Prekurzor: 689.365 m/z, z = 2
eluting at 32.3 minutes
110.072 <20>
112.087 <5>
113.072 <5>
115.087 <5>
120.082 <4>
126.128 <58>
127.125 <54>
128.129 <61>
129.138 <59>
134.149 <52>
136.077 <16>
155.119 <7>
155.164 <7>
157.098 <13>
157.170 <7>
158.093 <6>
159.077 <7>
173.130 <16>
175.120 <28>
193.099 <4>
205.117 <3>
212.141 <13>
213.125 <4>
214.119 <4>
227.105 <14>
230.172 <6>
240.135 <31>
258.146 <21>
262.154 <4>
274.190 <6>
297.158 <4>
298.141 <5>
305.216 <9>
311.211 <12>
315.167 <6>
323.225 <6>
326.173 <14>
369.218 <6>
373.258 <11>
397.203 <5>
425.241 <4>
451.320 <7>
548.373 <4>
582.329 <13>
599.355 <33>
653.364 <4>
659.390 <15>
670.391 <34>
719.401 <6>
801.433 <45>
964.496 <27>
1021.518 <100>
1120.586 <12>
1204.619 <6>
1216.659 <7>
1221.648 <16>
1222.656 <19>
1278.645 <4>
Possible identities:
  VGTVGYMAPEVVR (very strong, 99%)
Chemical formula: C61H100N16O18S | Calculated monoisotopic mass: 1376.7122 Da | Intensity explained: 47% | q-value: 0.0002 | Observed mass: 1376.715 Da | Residues the ladder does not order: V1-G2, P9-E10
Peaks accounted for:
y1: 175.12
y2: 274.19
y3: 373.26
y5: 599.36
y6: 670.39
y7: 801.43
y8: 964.50
y9: 1021.52
y10: 1120.59
b2: 157.10
b3: 258.15
y1-NH3: 158.09
y5-NH3: 582.33
y6-NH3: 653.36
y11-NH3: 1204.62
b3-H2O: 240.14
int GT: 159.08
int PE: 227.11
int APE: 298.14
int GTVG: 315.17
int PEV: 326.17
int PEVV: 425.24
imm. R-NH3: 112.09
imm. Y: 136.08

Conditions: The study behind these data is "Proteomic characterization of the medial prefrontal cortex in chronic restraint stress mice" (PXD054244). This one is from Mus musculus. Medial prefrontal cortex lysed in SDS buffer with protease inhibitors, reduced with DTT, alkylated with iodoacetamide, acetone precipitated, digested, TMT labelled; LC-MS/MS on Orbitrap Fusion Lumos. Proteins were digested with trypsin. These spectra were measured on Orbitrap Fusion Lumos.